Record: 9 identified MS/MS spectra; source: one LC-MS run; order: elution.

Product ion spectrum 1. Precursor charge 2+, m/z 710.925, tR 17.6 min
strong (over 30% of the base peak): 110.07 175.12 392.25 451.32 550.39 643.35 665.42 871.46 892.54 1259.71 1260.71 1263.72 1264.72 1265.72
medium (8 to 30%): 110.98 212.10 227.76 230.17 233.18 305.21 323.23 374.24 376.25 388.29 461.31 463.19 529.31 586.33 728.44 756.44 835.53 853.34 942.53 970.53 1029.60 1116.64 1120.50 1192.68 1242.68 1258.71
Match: (+304.21)-SHGGIDVK(+304.21)
Est. probability: 0.99
Lower-ranked matches: none
Fragment annotation: 110.07 = immonium H, 305.21 = intact tag, 392.25 = b_1, 451.32 = y_1, 529.31 = b_2, 550.39 = y_2, 586.33 = b_3, 643.35 = b_4, 665.42 = y_3, 728.44 = a_5, 756.44 = b_5, 835.53 = y_5, 871.46 = b_6, 892.54 = y_6, 942.53 = a_7, 970.53 = b_7, 1029.60 = y_7

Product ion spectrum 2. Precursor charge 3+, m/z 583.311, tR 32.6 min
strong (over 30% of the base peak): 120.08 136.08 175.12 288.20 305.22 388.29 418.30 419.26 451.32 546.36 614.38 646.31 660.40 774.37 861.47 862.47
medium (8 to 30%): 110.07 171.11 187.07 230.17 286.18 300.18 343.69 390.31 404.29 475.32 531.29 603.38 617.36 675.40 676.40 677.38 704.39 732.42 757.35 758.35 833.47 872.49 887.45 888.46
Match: (+304.21)-IQEGEIQDQDLR
Est. probability: 0.99
Lower-ranked matches: none
Fragment annotation: 175.12 = y_1, 288.20 = y_2, 305.22 = intact tag, 390.31 = a_1, 418.30 = b_1, 531.29 = y_4, 546.36 = b_2, 646.31 = y_5, 675.40 = b_3, 732.42 = b_4, 757.35 = y_6-NH3, 774.37 = y_6, 833.47 = a_5, 861.47 = b_5, 862.47 = b_5+i, 887.45 = y_7

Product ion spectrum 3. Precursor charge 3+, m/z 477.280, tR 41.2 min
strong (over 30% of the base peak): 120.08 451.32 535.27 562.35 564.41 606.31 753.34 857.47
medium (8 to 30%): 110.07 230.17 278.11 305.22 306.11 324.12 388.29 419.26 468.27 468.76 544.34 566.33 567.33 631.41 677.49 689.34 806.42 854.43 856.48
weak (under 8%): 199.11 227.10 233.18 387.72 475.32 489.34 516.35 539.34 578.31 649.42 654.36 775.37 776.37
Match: (+304.21)-DDAM(+15.99)LLK(+304.21)
Est. probability: 0.99
Lower-ranked matches: none
Fragment annotation: 305.22 = intact tag, 451.32 = y_1, 535.27 = b_2, 564.41 = y_2, 578.31 = a_3, 606.31 = b_3, 677.49 = y_3, 689.34 = b_4-CH4SO, 753.34 = b_4

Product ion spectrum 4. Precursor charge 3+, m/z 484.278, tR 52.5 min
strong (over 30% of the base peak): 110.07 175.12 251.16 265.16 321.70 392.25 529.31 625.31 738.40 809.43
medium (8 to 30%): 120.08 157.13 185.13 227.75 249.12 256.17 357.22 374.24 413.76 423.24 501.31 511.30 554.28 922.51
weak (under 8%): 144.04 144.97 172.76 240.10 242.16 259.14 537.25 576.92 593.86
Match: (+304.21)-SHLALAMFTR
Est. probability: 0.99
Lower-ranked matches: none
Fragment annotation: 110.07 = immonium H, 120.08 = immonium F, 157.13 = LA-CO internal, 175.12 = y_1, 185.13 = LA internal, 249.12 = FT internal, 256.17 = ALA internal, 259.14 = y_2-NH3, 265.16 = b_2^2, 321.70 = b_3^2, 357.22 = b_4^2, 392.25 = b_1, 413.76 = b_5^2, 423.24 = y_3, 501.31 = a_2, 511.30 = b_2-H2O, 529.31 = b_2, 537.25 = y_4-NH3, 554.28 = y_4, 625.31 = y_5, 738.40 = y_6, 809.43 = y_7, 922.51 = y_8

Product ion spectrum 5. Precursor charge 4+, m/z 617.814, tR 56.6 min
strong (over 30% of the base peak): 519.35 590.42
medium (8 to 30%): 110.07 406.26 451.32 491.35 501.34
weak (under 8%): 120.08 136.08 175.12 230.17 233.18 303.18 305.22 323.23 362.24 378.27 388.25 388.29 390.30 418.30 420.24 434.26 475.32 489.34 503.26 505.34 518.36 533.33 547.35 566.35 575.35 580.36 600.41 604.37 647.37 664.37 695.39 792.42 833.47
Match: (+304.21)-EVMQATATSGFASGMEDK(+304.21)
Est. probability: 0.90
Lower-ranked matches: none
Fragment annotation: 120.08 = immonium F, 305.22 = intact tag, 406.26 = a_1, 434.26 = b_1, 451.32 = y_1, 505.34 = a_2, 533.33 = b_2, 566.35 = y_2, 664.37 = b_3, 695.39 = y_3, 792.42 = b_4

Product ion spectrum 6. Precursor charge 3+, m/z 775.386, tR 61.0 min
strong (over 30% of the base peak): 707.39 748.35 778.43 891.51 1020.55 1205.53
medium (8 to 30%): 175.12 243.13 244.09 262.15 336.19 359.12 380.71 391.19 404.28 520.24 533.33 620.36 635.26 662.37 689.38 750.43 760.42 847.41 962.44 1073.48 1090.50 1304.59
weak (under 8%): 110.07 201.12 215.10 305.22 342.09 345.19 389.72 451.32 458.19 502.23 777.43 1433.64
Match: (+304.21)-VESSALEVDQDVLDEESR
Est. probability: 0.99
Lower-ranked matches: none
Fragment annotation: 175.12 = y_1, 215.10 = VD internal, 243.13 = LE internal, 244.09 = DQ internal, 262.15 = y_2, 305.22 = intact tag, 359.12 = DQD internal, 391.19 = y_3, 404.28 = b_1, 458.19 = VDQD internal, 502.23 = y_4-H2O, 520.24 = y_4, 533.33 = b_2, 620.36 = b_3, 635.26 = y_5, 689.38 = b_4-H2O, 707.39 = b_4, 748.35 = y_6, 750.43 = a_5, 760.42 = b_5-H2O, 778.43 = b_5, 847.41 = y_7, 891.51 = b_6, 962.44 = y_8, 1020.55 = b_7, 1073.48 = y_9-NH3, 1090.50 = y_9, 1205.53 = y_10, 1304.59 = y_11, 1433.64 = y_12

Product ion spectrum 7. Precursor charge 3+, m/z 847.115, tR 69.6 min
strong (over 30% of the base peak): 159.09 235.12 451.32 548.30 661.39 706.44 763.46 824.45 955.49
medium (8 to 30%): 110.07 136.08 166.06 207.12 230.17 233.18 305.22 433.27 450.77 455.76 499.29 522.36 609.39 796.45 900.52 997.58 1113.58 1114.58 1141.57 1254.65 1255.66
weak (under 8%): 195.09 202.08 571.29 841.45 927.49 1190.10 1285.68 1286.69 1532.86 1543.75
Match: (+304.21)-QDLYMWLSNSPHGPSAK(+304.21)
Est. probability: 0.99
Lower-ranked matches: none
Fragment annotation: 110.07 = immonium H, 136.08 = immonium Y, 159.09 = immonium W, 195.09 = HG internal, 202.08 = SN internal, 207.12 = PH-CO internal, 235.12 = PH internal, 305.22 = intact tag, 433.27 = b_1, 450.77 = y_6^2, 451.32 = y_1, 499.29 = y_7^2, 522.36 = y_2, 548.30 = b_2, 609.39 = y_3, 661.39 = b_3, 706.44 = y_4, 763.46 = y_5, 796.45 = a_4, 824.45 = b_4, 900.52 = y_6, 927.49 = a_5, 955.49 = b_5, 997.58 = y_7, 1113.58 = a_6, 1114.58 = a_6+i, 1141.57 = b_6, 1254.65 = b_7, 1255.66 = b_7+i, 1285.68 = y_10, 1286.69 = y_10+i

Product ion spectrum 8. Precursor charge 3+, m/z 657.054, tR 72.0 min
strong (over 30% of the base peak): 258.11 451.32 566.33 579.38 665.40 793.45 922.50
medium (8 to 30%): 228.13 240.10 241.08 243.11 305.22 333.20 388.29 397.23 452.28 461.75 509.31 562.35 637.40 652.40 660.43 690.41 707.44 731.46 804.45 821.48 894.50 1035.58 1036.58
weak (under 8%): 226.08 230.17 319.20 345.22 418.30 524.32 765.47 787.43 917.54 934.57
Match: (+304.21)-FGGVQELLNQQK(+304.21)
Est. probability: 0.99
Lower-ranked matches: none
Fragment annotation: 228.13 = VQ internal, 240.10 = QE-H2O internal, 243.11 = NQ internal, 258.11 = QE internal, 305.22 = intact tag, 451.32 = y_1, 452.28 = b_1, 509.31 = b_2, 524.32 = y_6^2, 562.35 = y_2-NH3, 566.33 = b_3, 579.38 = y_2, 637.40 = a_4, 665.40 = b_4, 690.41 = y_3-NH3, 707.44 = y_3, 793.45 = b_5, 804.45 = y_4-NH3, 821.48 = y_4, 894.50 = a_6, 917.54 = y_5-NH3, 922.50 = b_6, 934.57 = y_5, 1035.58 = b_7

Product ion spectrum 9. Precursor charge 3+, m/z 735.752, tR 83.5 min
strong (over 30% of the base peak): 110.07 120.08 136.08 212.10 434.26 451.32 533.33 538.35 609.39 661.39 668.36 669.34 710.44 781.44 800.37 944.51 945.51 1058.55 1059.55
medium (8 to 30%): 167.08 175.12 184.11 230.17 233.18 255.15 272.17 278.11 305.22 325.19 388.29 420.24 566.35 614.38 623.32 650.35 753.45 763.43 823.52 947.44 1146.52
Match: (+304.21)-DFTIYNPNLLTASK(+304.21)
Est. probability: 0.99
Lower-ranked matches: none
Fragment annotation: 120.08 = immonium F, 136.08 = immonium Y, 184.11 = NP-CO internal, 212.10 = NP internal, 278.11 = YN internal, 305.22 = intact tag, 325.19 = PNL internal, 420.24 = b_1, 451.32 = y_1, 538.35 = y_2, 609.39 = y_3, 650.35 = b_3-H2O, 668.36 = b_3, 710.44 = y_4, 753.45 = a_4, 763.43 = b_4-H2O, 781.44 = b_4, 823.52 = y_5, 944.51 = b_5, 945.51 = b_5+i, 1058.55 = b_6, 1059.55 = b_6+i

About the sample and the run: Sample organism: Homo sapiens. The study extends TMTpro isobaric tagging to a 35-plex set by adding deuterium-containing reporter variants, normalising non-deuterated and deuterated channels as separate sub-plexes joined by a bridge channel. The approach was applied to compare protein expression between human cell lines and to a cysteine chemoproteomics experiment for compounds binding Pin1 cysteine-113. Recorded for this sample: material: cells. Cleavage enzyme: trypsin. Frag. method: HCD.